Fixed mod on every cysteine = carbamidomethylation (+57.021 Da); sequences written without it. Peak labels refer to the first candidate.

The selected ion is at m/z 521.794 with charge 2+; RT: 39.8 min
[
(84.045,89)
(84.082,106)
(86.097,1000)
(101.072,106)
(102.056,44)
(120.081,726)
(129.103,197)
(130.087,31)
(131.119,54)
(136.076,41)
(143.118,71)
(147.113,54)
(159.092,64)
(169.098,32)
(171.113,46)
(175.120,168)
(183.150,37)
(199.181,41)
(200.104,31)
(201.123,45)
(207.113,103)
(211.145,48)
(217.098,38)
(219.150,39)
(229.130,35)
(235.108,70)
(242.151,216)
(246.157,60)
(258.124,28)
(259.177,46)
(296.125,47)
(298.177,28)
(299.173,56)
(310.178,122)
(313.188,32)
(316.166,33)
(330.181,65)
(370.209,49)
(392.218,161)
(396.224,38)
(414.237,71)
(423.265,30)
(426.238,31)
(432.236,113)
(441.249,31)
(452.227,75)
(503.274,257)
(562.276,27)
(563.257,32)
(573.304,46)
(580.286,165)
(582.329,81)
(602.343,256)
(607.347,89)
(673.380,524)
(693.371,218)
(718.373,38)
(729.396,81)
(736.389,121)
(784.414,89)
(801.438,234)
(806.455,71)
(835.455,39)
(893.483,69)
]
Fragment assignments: 84.05 is Imm-Q-NH3, 86.10 is Imm-L/I, 101.07 is a2, 143.12 is int. GL-CO, 159.09 is Imm-W, 171.11 is int. GL, 175.12 is y1, 200.10 is int. QA, 229.13 is y2-NH3, 242.15 is b3, 246.16 is y2, 258.12 is int. AW, 299.17 is int. GLQ, 313.19 is int. LQA, 370.21 is b4, 432.24 is y3, 441.25 is b5, 503.27 is y4, 602.34 is y5, 673.38 is y6, 784.41 is y7-NH3, 801.44 is y7
Sequence: AGLQAVAWAR, probability 0.99
Bond coverage: 7 of 9; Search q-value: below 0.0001; Measured neutral mass: 1041.573 Da; Order not fixed by the main ion series: A1-L3
Apparently also in the isolation window: GVKEPAFVESPLYK (3+), giving 147.11 is y1, 310.18 is y2, 414.24 is b4, 423.27 is y3, 582.33 is b6, 607.35 is y5, 729.40 is b7, 736.39 is y6, 835.46 is y7

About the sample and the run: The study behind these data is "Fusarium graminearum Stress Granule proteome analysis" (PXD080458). In terms of species, the sample is from Fusarium graminearum. Recorded for this sample: extract: stress granule-enriched fraction. Enzyme used for proteolysis: trypsin. Recorded on Q Exactive.